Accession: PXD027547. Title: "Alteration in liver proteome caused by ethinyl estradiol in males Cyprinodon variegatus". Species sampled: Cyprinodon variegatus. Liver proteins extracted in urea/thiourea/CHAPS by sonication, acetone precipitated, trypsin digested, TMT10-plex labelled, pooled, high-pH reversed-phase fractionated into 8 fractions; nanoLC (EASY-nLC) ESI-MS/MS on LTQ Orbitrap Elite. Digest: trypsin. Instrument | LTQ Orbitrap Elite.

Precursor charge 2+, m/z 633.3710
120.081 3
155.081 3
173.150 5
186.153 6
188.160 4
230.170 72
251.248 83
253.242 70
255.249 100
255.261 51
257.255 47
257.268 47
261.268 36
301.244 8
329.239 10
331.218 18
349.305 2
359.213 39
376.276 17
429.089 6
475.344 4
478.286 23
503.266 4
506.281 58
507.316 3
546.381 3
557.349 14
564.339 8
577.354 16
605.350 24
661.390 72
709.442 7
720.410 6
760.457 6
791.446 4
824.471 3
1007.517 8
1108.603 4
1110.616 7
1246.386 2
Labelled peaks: 376.276 -> y1 +K[+229.1629] | 507.316 -> y2 +M | 564.339 -> y3 +G | 661.390 -> y4 +P | 760.457 -> y5 +V | 359.213 -> b1 +[+229.1629]-E | 506.281 -> b2 +F | 605.350 -> b3 +V | 331.218 -> a1 | 478.286 -> a2 | 577.354 -> a3 | 120.081 -> immonium F | 230.170 -> whole tag
Putative peptide: [+229.1629]-EFVPGMK[+229.1629]
Estimated probability: 99%
Competing matches: none found
Mods: a TMT 6/10/11-plex tag on the N-terminus and a TMT 6/10/11-plex tag on K7; Chemical formula: C53[13C]8H98N10[15N]2O14S; Explained intensity: 40%; Bond coverage: 6 of 6; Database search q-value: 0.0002; Measured neutral mass: 1264.727 Da; Residues whose order the peaks leave open: none